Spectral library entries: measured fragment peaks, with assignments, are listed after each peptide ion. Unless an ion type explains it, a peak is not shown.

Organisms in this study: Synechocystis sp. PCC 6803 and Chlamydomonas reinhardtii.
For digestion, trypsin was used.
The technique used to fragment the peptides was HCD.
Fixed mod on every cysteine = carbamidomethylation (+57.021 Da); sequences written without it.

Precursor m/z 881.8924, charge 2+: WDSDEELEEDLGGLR
> 159.091 -> I=731 <imm W>
> 515.332 -> I=281 <y5+>
> 759.394 -> I=582 <y7+>
> 888.440 -> I=999 <y8+>
> 1001.525 -> I=792 <y9+>
> 1130.568 -> I=790 <y10+>
> 1259.626 -> I=326 <y11+>
> 1374.629 -> I=338 <y12+>
> 1576.677 -> I=360 <y14+>
Posterior probability: 0.99

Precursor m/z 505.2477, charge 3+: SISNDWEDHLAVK
> 129.102 -> I=62 <y1-H2O+>
> 130.086 -> I=118 <y1-NH3+>
> 147.112 -> I=116 <y1+>
> 159.091 -> I=122 <imm W>
> 173.128 -> I=999 <a2+>
> 201.123 -> I=85 <b2+>
> 202.081 -> I=96 <internal-SN>
> 246.181 -> I=50 <y2+>
> 317.109 -> I=150 <internal-SND>
> 567.362 -> I=52 <y5+>
> 648.791 -> I=56 <y11-NH3++>
> 811.429 -> I=106 <y7+>
> 997.508 -> I=67 <y8+>
> 1112.538 -> I=89 <y9+>
Posterior probability: 0.99

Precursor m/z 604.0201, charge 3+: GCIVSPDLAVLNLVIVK
> 147.113 -> I=209 <y1+>
> 218.059 -> I=999 <b2+>
> 246.181 -> I=275 <y2+>
> 331.142 -> I=323 <b3+>
> 359.265 -> I=216 <y3+>
> 430.209 -> I=252 <b4+>
> 440.287 -> I=225 <internal-VLNL>
> 685.459 -> I=468 <y6+>
> 798.540 -> I=520 <y7+>
> 897.609 -> I=391 <y8+>
> 968.647 -> I=256 <y9+>
Posterior probability: 0.99